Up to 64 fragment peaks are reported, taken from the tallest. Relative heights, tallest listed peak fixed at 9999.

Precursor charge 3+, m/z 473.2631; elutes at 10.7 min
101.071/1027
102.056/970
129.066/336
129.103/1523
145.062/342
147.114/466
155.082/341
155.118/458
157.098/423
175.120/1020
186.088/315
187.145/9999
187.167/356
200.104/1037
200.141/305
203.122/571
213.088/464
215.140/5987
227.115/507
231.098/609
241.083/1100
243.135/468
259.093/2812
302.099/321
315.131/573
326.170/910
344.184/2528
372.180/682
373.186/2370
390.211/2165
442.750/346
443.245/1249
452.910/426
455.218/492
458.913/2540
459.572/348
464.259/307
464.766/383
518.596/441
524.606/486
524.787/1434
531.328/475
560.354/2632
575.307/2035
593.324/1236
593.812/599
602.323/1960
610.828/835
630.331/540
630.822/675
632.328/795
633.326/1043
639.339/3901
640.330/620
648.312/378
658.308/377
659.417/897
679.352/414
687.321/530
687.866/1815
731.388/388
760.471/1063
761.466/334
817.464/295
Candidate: TLEEGQTVTGRVK (very strong)
PTMs: none
Monoisotopic mass: 1416.7573 Da
Precursor mass error: +7.2 ppm
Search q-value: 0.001
Measured neutral mass: 1416.767 Da
Order taken from the database: T1-L2, E4-Q6, T9-V12
Fragment annotation:
- 187.145: a2
- 215.140: b2
- 259.093: internal EE
- 560.354: y5
- 344.184: b3
- 602.323: y11++
- 129.103: y1-H2O
- 593.324: y11-H2O++
- 241.083: internal EE-H2O
- 760.471: y7
- 101.071: imm(Q)
- 102.056: imm(E)
- 326.170: b3-H2O
- 659.417: y6
- 372.180: internal LEE
- 231.098: internal EE-CO
- 593.812: y11-NH3++
- 315.131: internal EGQ
- 455.218: b4-H2O
- 243.135: internal LE
- 147.114: y1
- 464.766: y9-NH3++
- 658.308: b6
- 186.088: internal GQ

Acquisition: Sample details: material: cells; genotype: wild type; treatment: electron donor: ethanol; dose: 20 mM; medium: sulfate basal medium with cobalt and vitamin B12; time: mid-exponential phase. Proteins were subjected to digestion with trypsin. Fragmentation by HCD; spectra measured on Orbitrap Exploris 480.